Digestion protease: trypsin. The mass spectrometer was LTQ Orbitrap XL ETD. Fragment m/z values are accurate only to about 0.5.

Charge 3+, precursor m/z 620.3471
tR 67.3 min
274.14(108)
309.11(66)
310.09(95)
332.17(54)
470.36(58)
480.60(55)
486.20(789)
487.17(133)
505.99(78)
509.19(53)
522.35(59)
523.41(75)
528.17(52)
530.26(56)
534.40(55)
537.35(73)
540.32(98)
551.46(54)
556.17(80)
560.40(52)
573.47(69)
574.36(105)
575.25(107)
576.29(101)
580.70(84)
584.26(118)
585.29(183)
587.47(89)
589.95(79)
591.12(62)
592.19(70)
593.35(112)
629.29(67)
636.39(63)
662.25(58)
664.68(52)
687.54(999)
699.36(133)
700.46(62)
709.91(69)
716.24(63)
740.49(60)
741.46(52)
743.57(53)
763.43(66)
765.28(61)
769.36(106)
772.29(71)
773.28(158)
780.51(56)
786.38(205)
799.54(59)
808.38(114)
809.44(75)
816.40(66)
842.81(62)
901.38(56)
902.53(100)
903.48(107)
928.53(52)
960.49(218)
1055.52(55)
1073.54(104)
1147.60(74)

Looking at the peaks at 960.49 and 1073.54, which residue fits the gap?
The gap is 113.05, which matches leucine or isoleucine (L/I), residue mass 113.08.

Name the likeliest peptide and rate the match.
  ILALESLYGISNVPDVR - 0.99

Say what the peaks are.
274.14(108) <y2+>
309.11(66) <unassigned>
310.09(95) <unassigned>
332.17(54) <unassigned>
470.36(58) <unassigned>
480.60(55) <unassigned>
486.20(789) <y4+>
487.17(133) <y4+ M+1>
505.99(78) <unassigned>
509.19(53) <unassigned>
522.35(59) <b5-H2O+>
523.41(75) <unassigned>
528.17(52) <unassigned>
530.26(56) <unassigned>
534.40(55) <unassigned>
537.35(73) <b10++>
540.32(98) <b5+>
551.46(54) <unassigned>
556.17(80) <unassigned>
560.40(52) <y10++>
573.47(69) <unassigned>
574.36(105) <unassigned>
575.25(107) <unassigned>
576.29(101) <unassigned>
580.70(84) <b11++>
584.26(118) <unassigned>
585.29(183) <y5+>
587.47(89) <unassigned>
589.95(79) <unassigned>
591.12(62) <unassigned>
592.19(70) <unassigned>
593.35(112) <unassigned>
629.29(67) <unassigned>
636.39(63) <unassigned>
662.25(58) <unassigned>
664.68(52) <unassigned>
687.54(999) <b13++>
699.36(133) <y6+>
700.46(62) <y6+ M+1>
709.91(69) <unassigned>
716.24(63) <unassigned>
740.49(60) <b7+>
741.46(52) <unassigned>
743.57(53) <unassigned>
763.43(66) <unassigned>
765.28(61) <unassigned>
769.36(106) <y7-NH3+>
772.29(71) <unassigned>
773.28(158) <unassigned>
780.51(56) <unassigned>
786.38(205) <y7+>
799.54(59) <unassigned>
808.38(114) <y15-NH3++ or y15-H2O++>
809.44(75) <unassigned>
816.40(66) <unassigned>
842.81(62) <unassigned>
901.38(56) <unassigned>
902.53(100) <unassigned>
903.48(107) <b8+>
928.53(52) <unassigned>
960.49(218) <b9+>
1055.52(55) <unassigned>
1073.54(104) <b10+>
1147.60(74) <unassigned>

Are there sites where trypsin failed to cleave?
No missed cleavages.

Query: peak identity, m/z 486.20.
Ion y4+ is the peak at m/z 486.20: the last 4 residues (PDVR), charge 1+.

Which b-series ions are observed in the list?
b5, b7, b8, b9, b10, b11 and b13.